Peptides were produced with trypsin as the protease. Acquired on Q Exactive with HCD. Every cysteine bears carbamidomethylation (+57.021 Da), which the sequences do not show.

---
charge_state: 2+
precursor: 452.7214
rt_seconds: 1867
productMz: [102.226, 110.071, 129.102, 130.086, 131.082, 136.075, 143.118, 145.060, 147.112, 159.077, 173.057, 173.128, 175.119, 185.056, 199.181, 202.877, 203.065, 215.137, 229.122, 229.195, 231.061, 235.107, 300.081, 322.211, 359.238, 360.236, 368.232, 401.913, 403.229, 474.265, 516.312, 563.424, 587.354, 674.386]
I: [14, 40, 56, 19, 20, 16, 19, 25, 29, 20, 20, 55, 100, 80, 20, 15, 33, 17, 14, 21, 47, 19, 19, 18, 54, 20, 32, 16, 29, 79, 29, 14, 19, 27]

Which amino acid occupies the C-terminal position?
R = arginine.

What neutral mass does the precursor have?
903.428 Da. Working: subtract the proton mass 1.00728 from the m/z, then multiply by 2.

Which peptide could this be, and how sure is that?
DDSIDAIR - confident

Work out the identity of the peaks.
| m/z | ion |
|---|---|
| 175.119 | y(1) |
| 203.065 | a(2) |
| 229.122 | y(4)-NH3++ |
| 231.061 | b(2) |
| 300.081 | b(3)-H2O |
| 359.238 | y(3) |
| 474.265 | y(4) |
| 587.354 | y(5) |
| 674.386 | y(6) |

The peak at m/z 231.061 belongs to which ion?
m/z 231.061, ion b(2), the first 2 residues (DD), charge 1+.

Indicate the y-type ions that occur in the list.
y1, y3, y4, y5 and y6.

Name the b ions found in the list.
b2.

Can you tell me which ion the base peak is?
The signal at m/z 175.119 is annotated y(1): the last residue (R), charge 1+.